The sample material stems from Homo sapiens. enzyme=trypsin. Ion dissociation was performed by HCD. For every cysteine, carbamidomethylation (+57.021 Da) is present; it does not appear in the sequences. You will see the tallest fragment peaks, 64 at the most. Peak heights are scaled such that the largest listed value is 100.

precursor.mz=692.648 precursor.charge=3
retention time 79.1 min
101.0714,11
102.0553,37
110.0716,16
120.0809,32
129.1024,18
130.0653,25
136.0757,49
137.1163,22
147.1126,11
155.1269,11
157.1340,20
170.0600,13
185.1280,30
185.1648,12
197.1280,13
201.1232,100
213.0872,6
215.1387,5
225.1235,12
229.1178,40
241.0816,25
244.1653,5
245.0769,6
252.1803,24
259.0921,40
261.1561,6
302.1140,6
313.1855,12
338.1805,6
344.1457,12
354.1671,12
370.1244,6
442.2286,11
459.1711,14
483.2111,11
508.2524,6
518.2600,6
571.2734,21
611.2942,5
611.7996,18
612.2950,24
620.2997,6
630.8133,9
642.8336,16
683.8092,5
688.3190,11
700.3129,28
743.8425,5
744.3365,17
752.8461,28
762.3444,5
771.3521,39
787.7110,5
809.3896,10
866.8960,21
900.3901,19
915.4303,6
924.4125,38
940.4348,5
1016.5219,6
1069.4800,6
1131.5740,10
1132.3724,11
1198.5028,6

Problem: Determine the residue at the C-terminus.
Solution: Lysine, written K.

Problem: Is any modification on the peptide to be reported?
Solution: Yes. On the peptide: deamidation on N9.

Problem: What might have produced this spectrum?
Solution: DLDDIEDEN[Deamidated]EQLKQENK
How sure: 0.85
Competing matches: DLDDIEDENEQ[Deamidated]LKQENK [0.10]
The doubt is over which residue is modified.

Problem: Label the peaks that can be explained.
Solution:
- 101.0714: imm(Q)
- 102.0553: imm(E)
- 129.1024: y1-H2O
- 147.1126: y1
- 201.1232: a2
- 229.1178: b2
- 261.1561: y2
- 344.1457: b3
- 459.1711: b4
- 518.2600: y4
- 630.8133: y10++
- 688.3190: y11++
- 743.8425: y12-H2O++
- 744.3365: y12-NH3++
- 752.8461: y12++
- 809.3896: y13++
- 866.8960: y14++
- 924.4125: y15++
- 1016.5219: y8
- 1131.5740: y9

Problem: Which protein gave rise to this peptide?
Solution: PRKC apoptosis WT1 regulator protein (PAWR, Q96IZ0), residues 313 to 329.

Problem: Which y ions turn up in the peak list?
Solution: y1, y2, y4, y8, y9, y10, y11, y12, y13, y14 and y15.

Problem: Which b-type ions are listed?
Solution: b2, b3 and b4.